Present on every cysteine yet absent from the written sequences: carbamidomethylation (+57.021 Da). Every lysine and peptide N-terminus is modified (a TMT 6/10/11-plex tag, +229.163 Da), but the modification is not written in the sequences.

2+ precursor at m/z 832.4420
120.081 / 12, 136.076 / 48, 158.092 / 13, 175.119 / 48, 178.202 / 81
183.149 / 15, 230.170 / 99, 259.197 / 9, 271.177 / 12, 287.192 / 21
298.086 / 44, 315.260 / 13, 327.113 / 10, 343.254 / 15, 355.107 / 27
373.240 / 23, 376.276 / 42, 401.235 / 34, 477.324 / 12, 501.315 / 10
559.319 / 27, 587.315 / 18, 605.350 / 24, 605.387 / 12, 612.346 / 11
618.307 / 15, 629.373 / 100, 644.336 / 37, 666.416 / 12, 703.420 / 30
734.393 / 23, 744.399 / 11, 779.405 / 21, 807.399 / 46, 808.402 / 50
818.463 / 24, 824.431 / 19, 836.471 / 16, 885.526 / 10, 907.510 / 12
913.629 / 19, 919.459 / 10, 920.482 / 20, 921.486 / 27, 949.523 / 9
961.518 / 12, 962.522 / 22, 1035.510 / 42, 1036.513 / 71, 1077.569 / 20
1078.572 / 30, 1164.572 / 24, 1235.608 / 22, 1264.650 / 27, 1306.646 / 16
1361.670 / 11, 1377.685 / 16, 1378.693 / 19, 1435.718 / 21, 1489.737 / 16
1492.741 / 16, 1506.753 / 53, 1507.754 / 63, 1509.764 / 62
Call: GNWGYLDQAAALR
Match confidence: 0.99
Other contenders: none
Modified residues: only the fixed ones | Chemical formula: C72[13C]4H115N20[15N]O21 | Precursor error: +0.8 ppm | Explained intensity: 40% | Bond coverage: 9 of 12 | From protein: Acylcarnitine hydrolase (Ces2c, Q91WG0) | Position in protein: 196-208 | Species: Mus musculus | Order not shown by the fragments: A9-L12
Peak identities:
120.081 / 12 (n/a), 136.076 / 48 (Y immonium), 158.092 / 13 (y1-NH3+), 175.119 / 48 (y1+), 178.202 / 81 (n/a)
183.149 / 15 (n/a), 230.170 / 99 (intact tag), 259.197 / 9 (a1+), 271.177 / 12 (y2-NH3+), 287.192 / 21 (b1+)
298.086 / 44 (n/a), 315.260 / 13 (n/a), 327.113 / 10 (n/a), 343.254 / 15 (n/a), 355.107 / 27 (n/a)
373.240 / 23 (a2+), 376.276 / 42 (n/a), 401.235 / 34 (b2+), 477.324 / 12 (n/a), 501.315 / 10 (y5+)
559.319 / 27 (a3+), 587.315 / 18 (b3+), 605.350 / 24 (n/a), 605.387 / 12 (n/a), 612.346 / 11 (y6-NH3+)
618.307 / 15 (n/a), 629.373 / 100 (y6+), 644.336 / 37 (b4+), 666.416 / 12 (n/a), 703.420 / 30 (n/a)
734.393 / 23 (n/a), 744.399 / 11 (y7+), 779.405 / 21 (a5+), 807.399 / 46 (b5+), 808.402 / 50 (n/a)
818.463 / 24 (n/a), 824.431 / 19 (n/a), 836.471 / 16 (n/a), 885.526 / 10 (n/a), 907.510 / 12 (n/a)
913.629 / 19 (n/a), 919.459 / 10 (n/a), 920.482 / 20 (b6+), 921.486 / 27 (n/a), 949.523 / 9 (n/a)
961.518 / 12 (n/a), 962.522 / 22 (n/a), 1035.510 / 42 (b7+), 1036.513 / 71 (n/a), 1077.569 / 20 (y10+)
1078.572 / 30 (n/a), 1164.572 / 24 (n/a), 1235.608 / 22 (n/a), 1264.650 / 27 (n/a), 1306.646 / 16 (n/a)
1361.670 / 11 (n/a), 1377.685 / 16 (y12+), 1378.693 / 19 (y12+ isotope), 1435.718 / 21 (n/a), 1489.737 / 16 (n/a)
1492.741 / 16 (n/a), 1506.753 / 53 (n/a), 1507.754 / 63 (n/a), 1509.764 / 62 (n/a)

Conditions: Organism: Mus musculus. Sample conditions: run type: fraction series; material: liver; genotype: Hlcs floxed; time: 24 h fasted; tmt mix: eGFP-injected control and iCre-injected Hlcs liver knockout; fraction: 4. The peptides result from digestion with trypsin. Instrument used: Orbitrap Fusion Lumos. Fragmentation used: HCD.